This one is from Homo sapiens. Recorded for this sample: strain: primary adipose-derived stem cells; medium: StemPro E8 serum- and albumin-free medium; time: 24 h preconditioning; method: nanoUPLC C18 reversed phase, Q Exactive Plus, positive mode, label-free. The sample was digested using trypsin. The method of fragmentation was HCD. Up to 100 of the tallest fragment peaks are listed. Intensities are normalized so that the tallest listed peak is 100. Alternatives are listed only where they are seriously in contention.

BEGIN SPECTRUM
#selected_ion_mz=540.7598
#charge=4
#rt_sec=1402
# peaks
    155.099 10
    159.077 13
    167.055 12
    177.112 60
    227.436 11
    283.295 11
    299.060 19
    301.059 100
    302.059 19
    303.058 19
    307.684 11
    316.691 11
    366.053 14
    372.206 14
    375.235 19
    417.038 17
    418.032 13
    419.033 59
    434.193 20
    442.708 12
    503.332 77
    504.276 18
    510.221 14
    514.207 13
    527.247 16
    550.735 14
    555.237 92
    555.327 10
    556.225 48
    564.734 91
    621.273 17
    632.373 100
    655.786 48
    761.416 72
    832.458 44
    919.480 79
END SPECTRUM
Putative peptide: KC(+57.02)EHPQSC(+57.02)TLSAEESIRK
Confidence: 99%
Molecular formula: C87H146N28O32S2; Calculated monoisotopic mass: 2159.0099 Da; Mass error: +0.1 ppm; Backbone bonds with an ion: 9 of 17; Source protein: Integrin beta-like protein 1 (ITGBL1, O95965); Neutral mass: 2159.010 Da
Peaks accounted for:
internal SA: 159.08
y5-H2O++: 307.68
y5++: 316.69
y6-H2O++: 372.21
b7++: 434.19
y4: 503.33
b13+++: 510.22
b8++: 514.21
b4: 555.24
b9-NH3++: 556.23
b9++: 564.73
b10++: 621.27
y5: 632.37
b11-H2O++: 655.79
y6: 761.42
y7: 832.46
y8: 919.48